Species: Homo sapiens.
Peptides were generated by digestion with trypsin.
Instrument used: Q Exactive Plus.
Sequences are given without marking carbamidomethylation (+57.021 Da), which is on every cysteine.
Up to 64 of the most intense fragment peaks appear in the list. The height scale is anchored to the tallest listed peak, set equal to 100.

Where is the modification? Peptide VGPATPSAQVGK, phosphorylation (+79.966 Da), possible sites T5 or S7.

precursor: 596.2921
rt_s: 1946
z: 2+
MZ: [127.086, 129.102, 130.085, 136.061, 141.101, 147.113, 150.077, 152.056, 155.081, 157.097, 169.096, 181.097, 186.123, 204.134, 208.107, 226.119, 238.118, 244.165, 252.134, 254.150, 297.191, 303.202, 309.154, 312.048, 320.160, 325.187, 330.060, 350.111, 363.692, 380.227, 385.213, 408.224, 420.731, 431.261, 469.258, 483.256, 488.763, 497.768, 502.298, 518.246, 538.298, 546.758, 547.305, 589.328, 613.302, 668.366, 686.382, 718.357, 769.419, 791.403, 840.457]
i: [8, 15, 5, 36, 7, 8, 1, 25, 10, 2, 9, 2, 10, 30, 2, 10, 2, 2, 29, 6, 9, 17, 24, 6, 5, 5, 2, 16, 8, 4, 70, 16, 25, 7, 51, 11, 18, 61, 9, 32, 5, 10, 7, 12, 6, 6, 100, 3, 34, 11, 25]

When tested against y6 at 589.328 and y7 at 686.382, the placement at T5 holds and the placement at S7 does not. Position of the modification: T5. Written out: VGPAT[Phospho]PSAQVGK.

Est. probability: 99%
Annotation: int GP-CO at 127.086, a2 at 129.102, y1-NH3 at 130.085, int PA-CO at 141.101, y1 at 147.113, int GP at 155.081, b2 at 157.097, int PA at 169.096, y2-H2O at 186.123, y2 at 204.134, int GPA at 226.119, b3 at 254.150, a4 at 297.191, y3 at 303.202, b4 at 325.187, int PAT[Phospho] at 350.111, y8-H3PO4++ at 385.213, b5-H3PO4 at 408.224, y9-H3PO4++ at 420.731, y4 at 431.261, y10-H3PO4++ at 469.258, int PSAQV at 483.256, y11-H3PO4++ at 497.768, y5 at 502.298, y10++ at 518.246, y11++ at 546.758, precursor-H3PO4++ at 547.305, y6 at 589.328, y7-H2O at 668.366, y7 at 686.382, y8-H3PO4 at 769.419, b9-H3PO4 at 791.403, y9-H3PO4 at 840.457